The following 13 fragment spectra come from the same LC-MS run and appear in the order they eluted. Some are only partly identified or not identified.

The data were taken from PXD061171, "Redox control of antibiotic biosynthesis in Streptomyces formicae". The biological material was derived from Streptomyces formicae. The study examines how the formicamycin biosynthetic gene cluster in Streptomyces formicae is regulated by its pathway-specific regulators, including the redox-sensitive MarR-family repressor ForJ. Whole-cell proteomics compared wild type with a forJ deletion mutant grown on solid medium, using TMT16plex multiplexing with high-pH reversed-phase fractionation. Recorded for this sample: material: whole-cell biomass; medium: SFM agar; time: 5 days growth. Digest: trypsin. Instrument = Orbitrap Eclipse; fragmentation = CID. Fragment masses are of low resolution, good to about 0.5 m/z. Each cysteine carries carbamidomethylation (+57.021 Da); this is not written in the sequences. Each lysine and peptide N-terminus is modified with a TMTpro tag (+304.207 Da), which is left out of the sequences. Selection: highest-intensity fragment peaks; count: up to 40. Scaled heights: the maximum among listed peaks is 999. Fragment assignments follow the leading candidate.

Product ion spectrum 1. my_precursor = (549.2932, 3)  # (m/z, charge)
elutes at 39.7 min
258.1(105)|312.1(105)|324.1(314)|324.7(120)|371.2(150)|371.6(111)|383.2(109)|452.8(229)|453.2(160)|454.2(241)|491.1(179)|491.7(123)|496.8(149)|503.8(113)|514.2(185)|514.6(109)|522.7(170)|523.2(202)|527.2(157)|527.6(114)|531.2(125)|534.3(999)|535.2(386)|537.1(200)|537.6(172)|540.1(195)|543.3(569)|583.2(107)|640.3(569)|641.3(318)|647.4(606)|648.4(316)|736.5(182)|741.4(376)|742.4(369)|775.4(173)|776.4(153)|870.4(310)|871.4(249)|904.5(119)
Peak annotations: y_2 312.1 | y_7++ 371.2 | y_3 383.2 | b_6++ 452.8 | y_4 454.2 | b_7++ 503.8 | b_8-H2O++ 522.7 | b_3 534.3 | b_3 iso1 535.2 | prec-H2O+++ 543.3 | y_5 583.2 | y_6 640.3 | b_4 647.4 | b_4 iso1 648.4 | y_7 741.4 | b_5 775.4 | y_8 870.4 | b_6 904.5
Best hit: SAALQETGEAAHR with an M+1 precursor (99%)

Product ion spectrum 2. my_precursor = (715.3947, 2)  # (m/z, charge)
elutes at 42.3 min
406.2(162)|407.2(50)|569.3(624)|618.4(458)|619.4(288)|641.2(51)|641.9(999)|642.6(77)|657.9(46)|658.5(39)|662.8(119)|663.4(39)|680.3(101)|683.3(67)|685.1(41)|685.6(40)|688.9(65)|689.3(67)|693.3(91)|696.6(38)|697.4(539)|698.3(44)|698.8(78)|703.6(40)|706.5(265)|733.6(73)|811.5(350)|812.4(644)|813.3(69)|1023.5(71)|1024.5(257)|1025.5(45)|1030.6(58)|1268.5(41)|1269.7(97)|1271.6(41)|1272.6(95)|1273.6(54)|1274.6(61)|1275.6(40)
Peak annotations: none made
Best hit: unassigned

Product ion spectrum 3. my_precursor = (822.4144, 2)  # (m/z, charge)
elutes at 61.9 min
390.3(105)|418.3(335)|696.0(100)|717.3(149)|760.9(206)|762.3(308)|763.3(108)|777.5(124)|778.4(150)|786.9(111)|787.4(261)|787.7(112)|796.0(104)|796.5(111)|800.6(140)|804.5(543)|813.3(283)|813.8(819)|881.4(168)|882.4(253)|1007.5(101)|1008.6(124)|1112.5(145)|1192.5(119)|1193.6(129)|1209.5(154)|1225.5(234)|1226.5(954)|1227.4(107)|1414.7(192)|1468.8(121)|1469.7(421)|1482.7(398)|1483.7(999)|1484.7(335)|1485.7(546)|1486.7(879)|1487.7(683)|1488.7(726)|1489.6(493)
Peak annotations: a_1 390.3 | b_1 418.3 | b_4 762.3 | b_4 iso1 763.3 | prec-NH3++ 813.8 | y_7 881.4 | b_6 1007.5 | b_8 1192.5 | y_10 1225.5 | b_10 1468.8
Best hit: INTENMGQFER with an M+1 precursor (75%); alternatively other (25%)

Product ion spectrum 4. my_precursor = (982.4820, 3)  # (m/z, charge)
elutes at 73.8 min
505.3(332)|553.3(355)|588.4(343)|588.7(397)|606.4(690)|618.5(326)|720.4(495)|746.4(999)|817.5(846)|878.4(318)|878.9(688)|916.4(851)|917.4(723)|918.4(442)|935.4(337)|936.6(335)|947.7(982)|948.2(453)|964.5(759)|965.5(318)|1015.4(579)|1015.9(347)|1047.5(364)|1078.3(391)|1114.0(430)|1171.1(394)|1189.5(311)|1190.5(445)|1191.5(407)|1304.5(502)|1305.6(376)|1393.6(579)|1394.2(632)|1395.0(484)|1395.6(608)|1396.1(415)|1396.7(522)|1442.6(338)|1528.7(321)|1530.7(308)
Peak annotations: b_2 505.3 | b_3 606.4 | y_6 720.4 | b_15++ 878.9 | y_8 916.4 | b_16++ 935.4 | b_17++ 1015.4 | b_7 1047.5 | y_10 1189.5 | y_11 1304.5 | y_11 iso1 1305.6 | y_13 1528.7
Best hit: TVTPCALGALGASHDLCPVGCCPAR with an M+1 precursor (90%)

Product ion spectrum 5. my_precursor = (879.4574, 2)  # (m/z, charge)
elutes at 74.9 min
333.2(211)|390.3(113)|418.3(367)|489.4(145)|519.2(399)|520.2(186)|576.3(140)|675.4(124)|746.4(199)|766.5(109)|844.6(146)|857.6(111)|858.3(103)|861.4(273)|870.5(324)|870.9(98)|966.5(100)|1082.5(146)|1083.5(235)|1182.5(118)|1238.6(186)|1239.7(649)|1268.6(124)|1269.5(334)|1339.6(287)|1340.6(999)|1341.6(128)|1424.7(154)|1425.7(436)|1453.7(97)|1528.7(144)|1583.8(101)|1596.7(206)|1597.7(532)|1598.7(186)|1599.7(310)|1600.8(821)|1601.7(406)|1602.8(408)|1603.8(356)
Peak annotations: y_3 333.2 | a_1 390.3 | b_1 418.3 | b_2 489.4 | y_5 519.2 | y_5 iso1 520.2 | b_3 576.3 | b_4 675.4 | b_5 746.4 | b_6-H2O 857.6 | prec-NH3++ 870.9 | y_10 1082.5 | b_9 1238.6 | y_12 1268.6 | y_13 1339.6 | b_11 1424.7
Best hit: IASVAEFTDADSAR with an M+1 precursor (99%)

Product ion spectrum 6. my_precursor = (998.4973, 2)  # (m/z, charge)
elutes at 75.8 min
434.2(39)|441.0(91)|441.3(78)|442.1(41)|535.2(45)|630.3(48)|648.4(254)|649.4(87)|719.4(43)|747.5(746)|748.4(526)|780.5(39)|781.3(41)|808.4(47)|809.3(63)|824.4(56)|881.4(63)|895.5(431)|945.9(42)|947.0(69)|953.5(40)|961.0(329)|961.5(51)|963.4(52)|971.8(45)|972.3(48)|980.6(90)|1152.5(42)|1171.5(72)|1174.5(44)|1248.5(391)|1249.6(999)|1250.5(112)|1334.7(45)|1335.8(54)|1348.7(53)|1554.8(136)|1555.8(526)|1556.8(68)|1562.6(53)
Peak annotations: b_1 434.2 | y_4 441.3 | b_2 535.2 | b_3-H2O 630.3 | b_3 648.4 | b_3 iso1 649.4 | a_4 719.4 | b_4 747.5 | y_7 824.4 | b_8 1171.5 | y_11 1248.5 | b_9 1334.7 | b_11 1554.8
Best hit: ETLVPPTEYGYPHMG with an M+1 precursor (99%)

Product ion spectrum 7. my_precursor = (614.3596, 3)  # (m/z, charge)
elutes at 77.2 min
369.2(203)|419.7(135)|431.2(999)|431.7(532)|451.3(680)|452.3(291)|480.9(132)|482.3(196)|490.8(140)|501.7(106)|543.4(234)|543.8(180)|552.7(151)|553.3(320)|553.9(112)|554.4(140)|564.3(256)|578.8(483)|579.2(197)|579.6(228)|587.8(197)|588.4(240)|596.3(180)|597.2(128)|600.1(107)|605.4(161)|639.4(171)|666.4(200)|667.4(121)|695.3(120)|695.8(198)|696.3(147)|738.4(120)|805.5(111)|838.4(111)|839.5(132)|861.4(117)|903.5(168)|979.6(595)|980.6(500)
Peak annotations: y_3 369.2 | y_8++ 419.7 | y_13+++ 451.3 | y_4 482.3 | b_7++ 501.7 | b_8-H2O++ 543.4 | y_5 553.3 | b_9-H2O++ 578.8 | b_9++ 587.8 | b_3 588.4 | y_6 666.4 | y_8 838.4 | b_6 903.5
Best hit: IAVEEGVTAIALHGR with an M+1 precursor (90%)

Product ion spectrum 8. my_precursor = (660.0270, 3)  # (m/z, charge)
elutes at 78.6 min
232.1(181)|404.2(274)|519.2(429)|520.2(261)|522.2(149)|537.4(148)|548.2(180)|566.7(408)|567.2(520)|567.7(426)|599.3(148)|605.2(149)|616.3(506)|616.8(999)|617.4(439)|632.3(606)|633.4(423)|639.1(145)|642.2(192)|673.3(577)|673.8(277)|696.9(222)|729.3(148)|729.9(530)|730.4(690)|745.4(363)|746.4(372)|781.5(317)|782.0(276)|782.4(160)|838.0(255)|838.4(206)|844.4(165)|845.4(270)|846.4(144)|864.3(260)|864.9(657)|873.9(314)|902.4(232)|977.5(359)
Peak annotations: y_2 232.1 | y_4 404.2 | y_5 519.2 | b_9++ 567.2 | b_10++ 616.8 | y_6 632.3 | b_11++ 673.3 | b_12++ 729.9 | y_7 745.4 | y_8 844.4
Best hit: EGIADGADVVLIDTAGR with an M+2 precursor (90%)

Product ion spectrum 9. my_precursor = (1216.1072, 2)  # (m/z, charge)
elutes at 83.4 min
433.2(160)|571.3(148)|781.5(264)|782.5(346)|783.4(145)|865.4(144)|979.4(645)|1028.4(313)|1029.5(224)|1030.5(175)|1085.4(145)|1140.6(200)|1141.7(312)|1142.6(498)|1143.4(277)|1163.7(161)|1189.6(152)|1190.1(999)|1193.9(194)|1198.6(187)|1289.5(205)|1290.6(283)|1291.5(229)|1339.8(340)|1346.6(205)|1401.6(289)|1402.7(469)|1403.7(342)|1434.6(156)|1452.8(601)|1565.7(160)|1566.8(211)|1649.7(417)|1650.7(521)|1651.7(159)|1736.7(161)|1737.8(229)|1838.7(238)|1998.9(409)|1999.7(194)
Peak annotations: b_1 433.2 | y_4 571.3 | y_6 781.5 | b_5 865.4 | b_6 1028.4 | b_6 iso1 1029.5 | b_7 1085.4 | y_10 1140.6 | b_8 1142.6 | b_8 iso1 1143.4 | b_9 1289.5 | b_10 1346.6 | y_13 1401.6
Best hit: QCTGNYGGFGSTNPLWIPR with an M+2 precursor (85%); alternatively QCTGNYGGFGSTN(+0.98)PLWIPR with an M+1 precursor (15%)

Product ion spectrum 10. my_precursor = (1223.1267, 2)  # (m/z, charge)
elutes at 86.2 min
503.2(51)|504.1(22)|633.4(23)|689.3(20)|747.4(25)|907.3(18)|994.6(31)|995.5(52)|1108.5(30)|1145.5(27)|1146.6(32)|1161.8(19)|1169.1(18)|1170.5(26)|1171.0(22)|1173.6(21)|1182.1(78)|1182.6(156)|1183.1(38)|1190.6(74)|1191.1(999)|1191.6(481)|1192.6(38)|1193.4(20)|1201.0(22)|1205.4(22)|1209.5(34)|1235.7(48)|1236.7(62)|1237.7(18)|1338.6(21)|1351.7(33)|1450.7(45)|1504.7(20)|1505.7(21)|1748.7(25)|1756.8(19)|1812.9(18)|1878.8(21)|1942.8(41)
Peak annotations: b_3 633.4 | y_6 689.3 | b_4 747.4 | y_8 907.3 | y_9 994.6 | b_6 995.5 | b_8-H2O 1191.6 | b_8 1209.5 | y_11 1236.7 | y_11 iso1 1237.7 | b_9 1338.6 | y_12 1351.7 | y_13 1450.7 | b_13 1756.8 | y_16 1812.9 | b_15 1942.8
Best hit: NTINTM(+15.99)VDQ(+0.98)LSAFADQVTR (70%); alternatively NTINTM(+15.99)VDQLSAFADQVTR with an M+1 precursor (15%)

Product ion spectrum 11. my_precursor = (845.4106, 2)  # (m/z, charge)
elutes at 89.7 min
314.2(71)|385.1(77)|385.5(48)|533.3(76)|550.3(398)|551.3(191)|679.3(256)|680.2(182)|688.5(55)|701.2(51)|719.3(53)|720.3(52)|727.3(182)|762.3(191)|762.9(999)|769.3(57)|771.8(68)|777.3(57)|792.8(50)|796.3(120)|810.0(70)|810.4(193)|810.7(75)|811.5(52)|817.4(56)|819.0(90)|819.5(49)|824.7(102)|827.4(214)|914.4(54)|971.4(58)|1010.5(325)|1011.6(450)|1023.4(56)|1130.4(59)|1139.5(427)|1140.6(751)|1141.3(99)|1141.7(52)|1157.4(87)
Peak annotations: y_5 550.3 | y_5 iso1 551.3 | y_6 679.3 | b_3 719.3 | a_5 819.5 | b_6 1010.5 | b_7 1139.5
Best hit: EVWGAYEPTDAF with an M+1 precursor (75%); alternatively other (25%)

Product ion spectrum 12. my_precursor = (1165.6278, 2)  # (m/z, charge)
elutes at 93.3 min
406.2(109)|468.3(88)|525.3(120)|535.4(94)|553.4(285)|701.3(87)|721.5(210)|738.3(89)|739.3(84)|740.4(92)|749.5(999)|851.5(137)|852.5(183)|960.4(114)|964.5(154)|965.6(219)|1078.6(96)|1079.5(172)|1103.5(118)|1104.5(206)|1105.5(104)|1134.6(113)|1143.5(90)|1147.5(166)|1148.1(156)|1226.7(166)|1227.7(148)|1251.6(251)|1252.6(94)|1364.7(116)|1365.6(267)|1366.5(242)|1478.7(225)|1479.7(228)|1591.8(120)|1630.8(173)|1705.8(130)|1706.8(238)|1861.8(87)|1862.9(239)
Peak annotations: b_1 468.3 | b_2 525.3 | b_4-NH3 721.5 | b_4 738.3 | b_5 851.5 | b_6 964.5 | b_7 1079.5 | y_11 1103.5 | b_8 1226.7 | b_8 iso1 1227.7 | y_13 1365.6 | y_13 iso1 1366.5 | y_14 1478.7 | y_14 iso1 1479.7 | y_15 1591.8 | y_16 1705.8 | y_18 1861.8
Best hit: YGVNLLN(+0.98)FGSGTTPESLVR with an M+1 precursor (80%); alternatively YGVN(+0.98)LLNFGSGTTPESLVR with an M+1 precursor (5%); alternatively other (15%)

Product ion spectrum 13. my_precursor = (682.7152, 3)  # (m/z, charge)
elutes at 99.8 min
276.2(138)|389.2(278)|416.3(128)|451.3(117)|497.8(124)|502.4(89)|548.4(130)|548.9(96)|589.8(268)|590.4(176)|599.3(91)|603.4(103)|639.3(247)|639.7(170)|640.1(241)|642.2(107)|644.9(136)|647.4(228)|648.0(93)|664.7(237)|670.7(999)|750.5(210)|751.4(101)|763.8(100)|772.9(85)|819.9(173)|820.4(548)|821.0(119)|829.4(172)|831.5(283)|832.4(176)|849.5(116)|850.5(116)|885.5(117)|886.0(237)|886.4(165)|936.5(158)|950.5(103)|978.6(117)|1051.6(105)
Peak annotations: y_2 276.2 | y_3 389.2 | y_4 502.4 | b_8++ 548.4 | b_9-H2O++ 589.8 | y_5 603.4 | b_4 647.4 | y_6 750.5 | y_6 iso1 751.4 | b_13-H2O++ 820.4 | b_13++ 829.4 | b_6 831.5 | b_6 iso1 832.4 | y_7 849.5 | b_14++ 886.0 | b_15++ 936.5 | y_8 950.5 | y_9 1051.6
Best hit: IGGDLAYTTVM(+15.99)TILTR with an M+1 precursor (99%)